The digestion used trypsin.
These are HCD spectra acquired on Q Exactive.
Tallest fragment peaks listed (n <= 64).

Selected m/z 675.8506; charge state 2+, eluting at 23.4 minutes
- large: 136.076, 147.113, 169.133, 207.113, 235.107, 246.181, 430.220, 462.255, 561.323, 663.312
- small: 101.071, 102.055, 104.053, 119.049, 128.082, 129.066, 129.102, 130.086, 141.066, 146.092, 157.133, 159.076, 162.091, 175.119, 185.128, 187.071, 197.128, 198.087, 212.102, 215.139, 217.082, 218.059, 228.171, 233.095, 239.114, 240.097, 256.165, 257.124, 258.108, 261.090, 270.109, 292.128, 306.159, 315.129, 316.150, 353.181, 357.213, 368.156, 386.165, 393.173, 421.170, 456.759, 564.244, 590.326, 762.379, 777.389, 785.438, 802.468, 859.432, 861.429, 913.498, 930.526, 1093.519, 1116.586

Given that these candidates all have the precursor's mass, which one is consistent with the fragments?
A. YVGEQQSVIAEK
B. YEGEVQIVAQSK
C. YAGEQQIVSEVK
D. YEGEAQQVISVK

Final answer: C, YAGEQQIVSEVK. Matched b and y fragment ions: 1 for A, 1 for B, 10 for C and 2 for D.

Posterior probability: 99%
Interpreted peaks: 147.11 is y1; 246.18 is y2; 462.26 is y4; 561.32 is y5; 802.47 is y7; 930.53 is y8; 1116.59 is y10; 235.11 is b2; 292.13 is b3; 421.17 is b4; 129.10 is y1-18; 130.09 is y1-17; 228.17 is y2-18; 357.21 is y3-18; 785.44 is y7-17; 913.50 is y8-17; 456.76 is y8-18^2; 207.11 is a2; 393.17 is a4; 129.07 is AG internal; 159.08 is GE-28 internal; 187.07 is GE internal; 217.08 is SE internal; 240.10 is EQ-18 internal; 257.12 is QQ internal; 258.11 is EQ internal; 315.13 is GEQ internal; 316.15 is VSE internal; 368.16 is EQQ-18 internal; 386.17 is EQQ internal; 101.07 is imm. Q; 102.06 is imm. E; 136.08 is imm. Y